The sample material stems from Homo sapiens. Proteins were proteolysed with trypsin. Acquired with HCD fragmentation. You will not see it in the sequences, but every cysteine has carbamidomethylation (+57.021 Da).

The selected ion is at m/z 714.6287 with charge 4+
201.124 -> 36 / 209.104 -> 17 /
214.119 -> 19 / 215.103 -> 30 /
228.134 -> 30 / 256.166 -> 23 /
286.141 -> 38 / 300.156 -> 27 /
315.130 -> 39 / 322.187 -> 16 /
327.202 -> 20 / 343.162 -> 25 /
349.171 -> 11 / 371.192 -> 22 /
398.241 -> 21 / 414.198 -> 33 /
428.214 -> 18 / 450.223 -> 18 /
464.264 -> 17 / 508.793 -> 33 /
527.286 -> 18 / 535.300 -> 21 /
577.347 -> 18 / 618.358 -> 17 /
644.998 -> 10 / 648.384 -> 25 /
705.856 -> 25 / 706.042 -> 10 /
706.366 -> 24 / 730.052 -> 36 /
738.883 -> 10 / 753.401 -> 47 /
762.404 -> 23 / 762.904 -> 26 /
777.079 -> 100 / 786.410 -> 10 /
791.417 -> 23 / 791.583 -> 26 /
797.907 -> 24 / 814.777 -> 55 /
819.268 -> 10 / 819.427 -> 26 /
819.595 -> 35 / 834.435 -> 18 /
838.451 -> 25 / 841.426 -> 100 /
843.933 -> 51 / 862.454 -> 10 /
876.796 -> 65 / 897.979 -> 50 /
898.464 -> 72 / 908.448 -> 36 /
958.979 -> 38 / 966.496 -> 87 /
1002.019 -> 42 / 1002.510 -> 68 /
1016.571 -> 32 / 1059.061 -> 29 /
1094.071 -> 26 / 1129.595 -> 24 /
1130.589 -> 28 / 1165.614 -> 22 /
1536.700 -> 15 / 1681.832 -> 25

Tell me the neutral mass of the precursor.
Neutral mass = 4 × (m/z − 1.00728) = 2854.486 Da.

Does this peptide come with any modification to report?
None.

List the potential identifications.
GAVDALAAALAHISGASSFEPRSLITSDK, 0.99

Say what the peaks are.
| m/z | ion |
|---|---|
| 349.171 | y3 |
| 450.223 | y4 |
| 1016.571 | y9 |
| 508.793 | y9++ |
| 797.907 | y15++ |
| 1681.832 | y16 |
| 841.426 | y16++ |
| 897.979 | y17++ |
| 966.496 | y18++ |
| 1002.019 | y19++ |
| 706.042 | y20+++ |
| 1094.071 | y21++ |
| 1129.595 | y22++ |
| 753.401 | y22+++ |
| 777.079 | y23+++ |
| 814.777 | y24+++ |
| 838.451 | y25+++ |
| 876.796 | y26+++ |
| 228.134 | b3 |
| 343.162 | b4 |
| 414.198 | b5 |
| 527.286 | b6 |
| 201.124 | int. IS |
| 209.104 | int. AH |
| 214.119 | int. AAA |
| 215.103 | int. VD |
| 256.166 | int. ALA |
| 286.141 | int. AVD |
| 300.156 | int. DAL |
| 322.187 | int. LAH |
| 327.202 | int. ALAA |
| 371.192 | int. DALA |

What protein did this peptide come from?
ATP-dependent RNA helicase DDX50 (DDX50, Q9BQ39), residues 557 to 585.

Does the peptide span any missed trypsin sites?
Yes, 1: after R22.